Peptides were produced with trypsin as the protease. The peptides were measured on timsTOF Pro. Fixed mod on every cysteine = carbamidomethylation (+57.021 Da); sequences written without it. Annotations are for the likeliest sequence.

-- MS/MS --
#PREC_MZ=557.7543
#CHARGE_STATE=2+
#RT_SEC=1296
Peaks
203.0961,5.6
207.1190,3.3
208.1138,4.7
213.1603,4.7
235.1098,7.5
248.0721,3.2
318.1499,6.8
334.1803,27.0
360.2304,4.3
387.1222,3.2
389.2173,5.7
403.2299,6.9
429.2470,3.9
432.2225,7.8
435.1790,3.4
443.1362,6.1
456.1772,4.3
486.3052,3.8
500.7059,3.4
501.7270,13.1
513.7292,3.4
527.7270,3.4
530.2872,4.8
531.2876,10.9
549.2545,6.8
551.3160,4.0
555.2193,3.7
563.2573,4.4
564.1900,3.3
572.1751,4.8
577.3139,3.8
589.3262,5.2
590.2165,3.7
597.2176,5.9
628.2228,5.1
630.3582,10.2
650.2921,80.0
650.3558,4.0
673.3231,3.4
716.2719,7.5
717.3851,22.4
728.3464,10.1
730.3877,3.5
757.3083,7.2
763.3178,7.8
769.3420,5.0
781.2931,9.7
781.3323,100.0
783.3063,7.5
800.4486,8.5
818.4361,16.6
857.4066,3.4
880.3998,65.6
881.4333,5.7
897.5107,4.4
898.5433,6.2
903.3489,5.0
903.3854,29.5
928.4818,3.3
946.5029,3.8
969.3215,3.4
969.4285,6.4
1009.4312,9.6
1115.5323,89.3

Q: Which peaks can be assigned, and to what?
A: y4 at 403.2299 | y5 +C at 563.2573 | y6 +S at 650.2921 | y7 +M at 781.3323 | y8 +V at 880.3998 | b2 +SF at 235.1098 | y7-18 at 763.3178 | int. SC at 248.0721 | int. VMS at 318.1499

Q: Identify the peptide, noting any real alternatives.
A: SFVMSCNAAK, 0.99